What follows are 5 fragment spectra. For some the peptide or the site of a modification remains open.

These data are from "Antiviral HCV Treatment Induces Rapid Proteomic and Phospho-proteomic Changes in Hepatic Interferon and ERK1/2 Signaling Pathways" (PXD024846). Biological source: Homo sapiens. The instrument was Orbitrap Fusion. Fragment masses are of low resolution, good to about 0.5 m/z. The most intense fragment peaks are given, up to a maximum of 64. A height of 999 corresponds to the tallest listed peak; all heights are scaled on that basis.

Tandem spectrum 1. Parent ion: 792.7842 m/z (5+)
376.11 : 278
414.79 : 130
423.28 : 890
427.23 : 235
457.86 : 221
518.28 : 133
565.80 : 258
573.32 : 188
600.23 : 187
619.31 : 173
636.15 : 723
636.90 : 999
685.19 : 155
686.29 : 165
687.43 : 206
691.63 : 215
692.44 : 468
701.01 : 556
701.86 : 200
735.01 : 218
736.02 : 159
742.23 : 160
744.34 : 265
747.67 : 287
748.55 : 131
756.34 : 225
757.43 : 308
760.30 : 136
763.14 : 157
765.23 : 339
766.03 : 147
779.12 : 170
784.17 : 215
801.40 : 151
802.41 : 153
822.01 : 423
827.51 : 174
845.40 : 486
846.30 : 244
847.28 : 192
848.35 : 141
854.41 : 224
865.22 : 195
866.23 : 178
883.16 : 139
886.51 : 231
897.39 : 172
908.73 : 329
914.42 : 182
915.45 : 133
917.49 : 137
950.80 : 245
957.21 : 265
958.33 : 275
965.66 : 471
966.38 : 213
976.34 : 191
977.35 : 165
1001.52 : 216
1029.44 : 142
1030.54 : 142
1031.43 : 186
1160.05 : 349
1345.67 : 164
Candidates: {"(+229.16)-ETINNLDTS(+79.97)SSDFTILQEIEEPSLEPENEK(+229.16)": "30%", "(+229.16)-ETINNLDTSS(+79.97)SDFTILQEIEEPSLEPENEK(+229.16)": "25%", "(+229.16)-ETINNLDTSSS(+79.97)DFTILQEIEEPSLEPENEK(+229.16)": "20%", "(+229.16)-ETINNLDT(+79.97)SSSDFTILQEIEEPSLEPENEK(+229.16)": "10%"}
Too few site-determining ions to place the modification firmly.
Annotation for the first candidate:
376.11 : 278 = y1
414.79 : 130 = unknown
423.28 : 890 = y5++
427.23 : 235 = unknown
457.86 : 221 = unknown
518.28 : 133 = unknown
565.80 : 258 = unknown
573.32 : 188 = b3
600.23 : 187 = unknown
619.31 : 173 = y3
636.15 : 723 = unknown
636.90 : 999 = unknown
685.19 : 155 = unknown
686.29 : 165 = unknown
687.43 : 206 = b4
691.63 : 215 = unknown
692.44 : 468 = unknown
701.01 : 556 = y10++
701.86 : 200 = unknown
735.01 : 218 = unknown
736.02 : 159 = unknown
742.23 : 160 = unknown
744.34 : 265 = unknown
747.67 : 287 = unknown
748.55 : 131 = unknown
756.34 : 225 = unknown
757.43 : 308 = unknown
760.30 : 136 = unknown
763.14 : 157 = unknown
765.23 : 339 = unknown
766.03 : 147 = unknown
779.12 : 170 = unknown
784.17 : 215 = unknown
801.40 : 151 = b5
802.41 : 153 = unknown
822.01 : 423 = y12++
827.51 : 174 = y5-H2O
845.40 : 486 = y5
846.30 : 244 = y5 M+1
847.28 : 192 = unknown
848.35 : 141 = unknown
854.41 : 224 = unknown
865.22 : 195 = unknown
866.23 : 178 = unknown
883.16 : 139 = unknown
886.51 : 231 = y13++ or a6
897.39 : 172 = unknown
908.73 : 329 = unknown
914.42 : 182 = b6
915.45 : 133 = b6 M+1
917.49 : 137 = unknown
950.80 : 245 = unknown
957.21 : 265 = unknown
958.33 : 275 = unknown
965.66 : 471 = b15-H2O++
966.38 : 213 = unknown
976.34 : 191 = unknown
977.35 : 165 = unknown
1001.52 : 216 = unknown
1029.44 : 142 = b7
1030.54 : 142 = unknown
1031.43 : 186 = unknown
1160.05 : 349 = unknown
1345.67 : 164 = unknown

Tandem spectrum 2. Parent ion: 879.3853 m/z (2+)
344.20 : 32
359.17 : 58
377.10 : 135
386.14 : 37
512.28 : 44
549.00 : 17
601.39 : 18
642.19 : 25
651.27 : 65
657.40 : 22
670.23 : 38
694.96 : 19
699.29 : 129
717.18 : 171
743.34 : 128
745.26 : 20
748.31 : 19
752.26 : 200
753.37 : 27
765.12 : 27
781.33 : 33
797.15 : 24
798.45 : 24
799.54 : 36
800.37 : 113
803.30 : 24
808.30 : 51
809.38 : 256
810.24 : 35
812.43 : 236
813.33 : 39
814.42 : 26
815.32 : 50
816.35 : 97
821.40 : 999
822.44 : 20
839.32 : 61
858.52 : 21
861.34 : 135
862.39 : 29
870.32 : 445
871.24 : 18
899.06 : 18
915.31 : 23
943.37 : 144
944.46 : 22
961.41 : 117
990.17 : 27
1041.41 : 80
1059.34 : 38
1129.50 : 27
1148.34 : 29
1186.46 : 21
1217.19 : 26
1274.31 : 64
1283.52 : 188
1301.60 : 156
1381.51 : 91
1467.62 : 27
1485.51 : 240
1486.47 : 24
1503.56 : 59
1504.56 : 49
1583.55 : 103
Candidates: {"(+229.16)-RGSASGSEPAGDS(+79.97)DR": "95%"}
Chemical formula: C62[13C]4H110N22[15N]O31P
Precursor error: -1.1 ppm
Residues whose order the peaks leave open: G2-A4, S5-G6, S7-E8, P9-A10, S13-D14
Annotation:
344.20 : 32 = unknown
359.17 : 58 = y3-H3PO4
377.10 : 135 = unknown
386.14 : 37 = b1
512.28 : 44 = b3-H2O
549.00 : 17 = unknown
601.39 : 18 = b4
642.19 : 25 = unknown
651.27 : 65 = unknown
657.40 : 22 = unknown
670.23 : 38 = b5-H2O
694.96 : 19 = unknown
699.29 : 129 = y7-H3PO4
717.18 : 171 = a6
743.34 : 128 = b14-H3PO4++
745.26 : 20 = b6
748.31 : 19 = unknown
752.26 : 200 = unknown
753.37 : 27 = unknown
765.12 : 27 = unknown
781.33 : 33 = unknown
797.15 : 24 = y7
798.45 : 24 = unknown
799.54 : 36 = unknown
800.37 : 113 = unknown
803.30 : 24 = unknown
808.30 : 51 = unknown
809.38 : 256 = unknown
810.24 : 35 = unknown
812.43 : 236 = unknown
813.33 : 39 = unknown
814.42 : 26 = unknown
815.32 : 50 = b7-NH3
816.35 : 97 = unknown
821.40 : 999 = unknown
822.44 : 20 = unknown
839.32 : 61 = unknown
858.52 : 21 = unknown
861.34 : 135 = unknown
862.39 : 29 = unknown
870.32 : 445 = precursor-H2O++
871.24 : 18 = unknown
899.06 : 18 = unknown
915.31 : 23 = y9-H3PO4
943.37 : 144 = b8-H2O
944.46 : 22 = unknown
961.41 : 117 = b8
990.17 : 27 = unknown
1041.41 : 80 = b9-NH3
1059.34 : 38 = y11-H3PO4
1129.50 : 27 = b10
1148.34 : 29 = unknown
1186.46 : 21 = b11
1217.19 : 26 = unknown
1274.31 : 64 = y14-H3PO4
1283.52 : 188 = b12-H2O
1301.60 : 156 = b12
1381.51 : 91 = unknown
1467.62 : 27 = unknown
1485.51 : 240 = b14-H3PO4
1486.47 : 24 = b14-H3PO4 M+1
1503.56 : 59 = unknown
1504.56 : 49 = unknown
1583.55 : 103 = b14

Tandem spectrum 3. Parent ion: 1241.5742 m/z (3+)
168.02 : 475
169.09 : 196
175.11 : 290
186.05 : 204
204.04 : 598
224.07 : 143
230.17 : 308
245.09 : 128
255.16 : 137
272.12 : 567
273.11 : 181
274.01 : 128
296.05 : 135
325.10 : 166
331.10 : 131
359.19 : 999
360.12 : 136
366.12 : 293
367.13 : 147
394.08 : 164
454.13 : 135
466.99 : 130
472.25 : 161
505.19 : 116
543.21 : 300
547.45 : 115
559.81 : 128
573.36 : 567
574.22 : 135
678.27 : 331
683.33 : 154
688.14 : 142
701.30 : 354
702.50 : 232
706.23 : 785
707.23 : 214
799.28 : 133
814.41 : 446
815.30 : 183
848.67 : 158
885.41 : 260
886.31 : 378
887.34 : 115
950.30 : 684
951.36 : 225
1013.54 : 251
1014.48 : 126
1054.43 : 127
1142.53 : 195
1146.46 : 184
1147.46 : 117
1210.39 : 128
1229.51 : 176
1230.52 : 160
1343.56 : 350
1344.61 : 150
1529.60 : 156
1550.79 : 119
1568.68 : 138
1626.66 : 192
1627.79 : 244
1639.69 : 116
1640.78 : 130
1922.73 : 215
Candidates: {"(+229.16)-EPSYPM(+15.99)PVQETQAPES(+79.97)PGENSEQALQTLSPR": "90%", "(+229.16)-EPSYPM(+15.99)PVQET(+79.97)QAPESPGENSEQALQTLSPR": "5%"}
Too few site-determining ions to place the modification firmly.
Chemical formula: C152[13C]4H246N40[15N]O60PS
Precursor error: -0.4 ppm
Residues whose order the peaks leave open: E1-S3, P5-M6, P7-V8, Q9-P14, E15-P17, G18-E19, L28-S29
Annotation for the first candidate:
168.02 : 475 = unknown
169.09 : 196 = unknown
175.11 : 290 = y1
186.05 : 204 = unknown
204.04 : 598 = unknown
224.07 : 143 = unknown
230.17 : 308 = unknown
245.09 : 128 = unknown
255.16 : 137 = y2-NH3
272.12 : 567 = y2
273.11 : 181 = unknown
274.01 : 128 = unknown
296.05 : 135 = unknown
325.10 : 166 = unknown
331.10 : 131 = a1
359.19 : 999 = b1 or y3
360.12 : 136 = unknown
366.12 : 293 = unknown
367.13 : 147 = unknown
394.08 : 164 = unknown
454.13 : 135 = y4-H2O
466.99 : 130 = unknown
472.25 : 161 = y4
505.19 : 116 = unknown
543.21 : 300 = b3
547.45 : 115 = unknown
559.81 : 128 = unknown
573.36 : 567 = y5
574.22 : 135 = y5 M+1
678.27 : 331 = a4
683.33 : 154 = y6-H2O
688.14 : 142 = unknown
701.30 : 354 = y6
702.50 : 232 = unknown
706.23 : 785 = b4
707.23 : 214 = b4 M+1
799.28 : 133 = unknown
814.41 : 446 = y7
815.30 : 183 = y7 M+1
848.67 : 158 = unknown
885.41 : 260 = y8
886.31 : 378 = unknown
887.34 : 115 = unknown
950.30 : 684 = b6
951.36 : 225 = b6 M+1
1013.54 : 251 = y9
1014.48 : 126 = y9 M+1
1054.43 : 127 = unknown
1142.53 : 195 = y10
1146.46 : 184 = b8
1147.46 : 117 = b8 M+1
1210.39 : 128 = unknown
1229.51 : 176 = y11
1230.52 : 160 = y11 M+1
1343.56 : 350 = y12
1344.61 : 150 = y12 M+1
1529.60 : 156 = y14
1550.79 : 119 = unknown
1568.68 : 138 = unknown
1626.66 : 192 = y15 or b27++
1627.79 : 244 = unknown
1639.69 : 116 = unknown
1640.78 : 130 = unknown
1922.73 : 215 = y17

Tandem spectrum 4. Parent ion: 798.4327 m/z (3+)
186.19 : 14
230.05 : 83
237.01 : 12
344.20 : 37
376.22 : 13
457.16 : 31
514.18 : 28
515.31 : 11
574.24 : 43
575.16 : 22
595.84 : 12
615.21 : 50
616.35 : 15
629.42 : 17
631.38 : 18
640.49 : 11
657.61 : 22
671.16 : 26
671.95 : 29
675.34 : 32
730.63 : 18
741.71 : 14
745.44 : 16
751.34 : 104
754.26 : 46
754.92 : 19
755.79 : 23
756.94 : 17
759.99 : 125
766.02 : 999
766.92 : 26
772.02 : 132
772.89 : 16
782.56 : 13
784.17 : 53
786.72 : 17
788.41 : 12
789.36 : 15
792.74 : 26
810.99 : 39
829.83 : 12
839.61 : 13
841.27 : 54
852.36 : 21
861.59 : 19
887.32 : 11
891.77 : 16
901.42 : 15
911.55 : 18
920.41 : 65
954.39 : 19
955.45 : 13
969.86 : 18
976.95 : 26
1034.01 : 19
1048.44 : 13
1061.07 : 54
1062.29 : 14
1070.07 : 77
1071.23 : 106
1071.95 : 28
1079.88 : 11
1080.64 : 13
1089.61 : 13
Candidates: {"(+229.16)-NLGTPTSSTPRPS(+79.97)ITPTK(+229.16)": "40%", "(+229.16)-NLGTPTSST(+79.97)PRPSITPTK(+229.16)": "20%", "(+229.16)-NLGTPTS(+79.97)STPRPSITPTK(+229.16)": "15%", "(+229.16)-NLGTPTSS(+79.97)TPRPSITPTK(+229.16)": "15%"}
Too few site-determining ions to place the modification firmly.
Annotation for the first candidate:
186.19 : 14 = unknown
230.05 : 83 = y2-H2O++
237.01 : 12 = unknown
344.20 : 37 = b1
376.22 : 13 = unknown
457.16 : 31 = b2
514.18 : 28 = b3
515.31 : 11 = b3 M+1
574.24 : 43 = y3
575.16 : 22 = unknown
595.84 : 12 = unknown
615.21 : 50 = b4
616.35 : 15 = b4 M+1
629.42 : 17 = unknown
631.38 : 18 = unknown
640.49 : 11 = unknown
657.61 : 22 = unknown
671.16 : 26 = b11++
671.95 : 29 = unknown
675.34 : 32 = y4
730.63 : 18 = unknown
741.71 : 14 = unknown
745.44 : 16 = unknown
751.34 : 104 = unknown
754.26 : 46 = b13-H3PO4++
754.92 : 19 = unknown
755.79 : 23 = unknown
756.94 : 17 = unknown
759.99 : 125 = unknown
766.02 : 999 = precursor-H3PO4+++
766.92 : 26 = unknown
772.02 : 132 = unknown
772.89 : 16 = unknown
782.56 : 13 = unknown
784.17 : 53 = unknown
786.72 : 17 = unknown
788.41 : 12 = unknown
789.36 : 15 = unknown
792.74 : 26 = unknown
810.99 : 39 = b14-H3PO4++
829.83 : 12 = unknown
839.61 : 13 = unknown
841.27 : 54 = unknown
852.36 : 21 = unknown
861.59 : 19 = unknown
887.32 : 11 = unknown
891.77 : 16 = unknown
901.42 : 15 = unknown
911.55 : 18 = unknown
920.41 : 65 = y16-H3PO4++
954.39 : 19 = unknown
955.45 : 13 = unknown
969.86 : 18 = unknown
976.95 : 26 = y17-H3PO4++
1034.01 : 19 = unknown
1048.44 : 13 = unknown
1061.07 : 54 = unknown
1062.29 : 14 = unknown
1070.07 : 77 = unknown
1071.23 : 106 = unknown
1071.95 : 28 = unknown
1079.88 : 11 = unknown
1080.64 : 13 = unknown
1089.61 : 13 = unknown

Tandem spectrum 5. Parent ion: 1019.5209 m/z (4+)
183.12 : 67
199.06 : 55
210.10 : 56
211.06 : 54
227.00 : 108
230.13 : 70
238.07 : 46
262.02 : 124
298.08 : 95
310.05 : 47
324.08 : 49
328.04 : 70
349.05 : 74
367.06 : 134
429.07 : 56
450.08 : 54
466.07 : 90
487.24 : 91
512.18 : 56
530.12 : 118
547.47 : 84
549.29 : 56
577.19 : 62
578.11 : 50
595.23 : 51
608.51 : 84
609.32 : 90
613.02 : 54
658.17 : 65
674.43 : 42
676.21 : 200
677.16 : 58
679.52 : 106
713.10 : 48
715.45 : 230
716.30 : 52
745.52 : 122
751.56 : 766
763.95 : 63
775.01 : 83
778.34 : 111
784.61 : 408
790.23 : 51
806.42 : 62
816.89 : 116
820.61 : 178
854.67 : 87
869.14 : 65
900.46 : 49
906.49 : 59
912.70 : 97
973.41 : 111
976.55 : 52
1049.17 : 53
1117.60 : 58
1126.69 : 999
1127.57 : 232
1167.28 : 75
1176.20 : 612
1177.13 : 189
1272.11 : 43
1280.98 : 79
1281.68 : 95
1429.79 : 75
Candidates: {"(+229.16)-K(+229.16)SPSDVK(+229.16)PLPS(+79.97)PDTDVPLSSVEIENPETSDQ": "50%", "(+229.16)-K(+229.16)SPSDVK(+229.16)PLPSPDTDVPLSS(+79.97)VEIENPETSDQ": "15%", "(+229.16)-K(+229.16)SPSDVK(+229.16)PLPSPDTDVPLS(+79.97)SVEIENPETSDQ": "15%", "(+229.16)-K(+229.16)SPSDVK(+229.16)PLPSPDT(+79.97)DVPLSSVEIENPETSDQ": "10%"}
Too few site-determining ions to place the modification firmly.
Annotation for the first candidate:
183.12 : 67 = unknown
199.06 : 55 = unknown
210.10 : 56 = unknown
211.06 : 54 = unknown
227.00 : 108 = unknown
230.13 : 70 = unknown
238.07 : 46 = unknown
262.02 : 124 = y2
298.08 : 95 = unknown
310.05 : 47 = unknown
324.08 : 49 = unknown
328.04 : 70 = unknown
349.05 : 74 = y3
367.06 : 134 = unknown
429.07 : 56 = unknown
450.08 : 54 = y4
466.07 : 90 = unknown
487.24 : 91 = b5++
512.18 : 56 = unknown
530.12 : 118 = unknown
547.47 : 84 = unknown
549.29 : 56 = unknown
577.19 : 62 = unknown
578.11 : 50 = unknown
595.23 : 51 = unknown
608.51 : 84 = unknown
609.32 : 90 = unknown
613.02 : 54 = unknown
658.17 : 65 = y6-H2O
674.43 : 42 = b2
676.21 : 200 = y6
677.16 : 58 = y6 M+1
679.52 : 106 = unknown
713.10 : 48 = unknown
715.45 : 230 = b7++
716.30 : 52 = unknown
745.52 : 122 = b15-H3PO4+++
751.56 : 766 = unknown
763.95 : 63 = b8++
775.01 : 83 = unknown
778.34 : 111 = b15+++ or b16-H3PO4+++
784.61 : 408 = unknown
790.23 : 51 = y7
806.42 : 62 = unknown
816.89 : 116 = unknown
820.61 : 178 = b9++
854.67 : 87 = unknown
869.14 : 65 = b10++
900.46 : 49 = unknown
906.49 : 59 = unknown
912.70 : 97 = unknown
973.41 : 111 = b5
976.55 : 52 = unknown
1049.17 : 53 = unknown
1117.60 : 58 = b15-H3PO4++
1126.69 : 999 = unknown
1127.57 : 232 = unknown
1167.28 : 75 = b16-H3PO4++
1176.20 : 612 = unknown
1177.13 : 189 = unknown
1272.11 : 43 = unknown
1280.98 : 79 = unknown
1281.68 : 95 = unknown
1429.79 : 75 = b7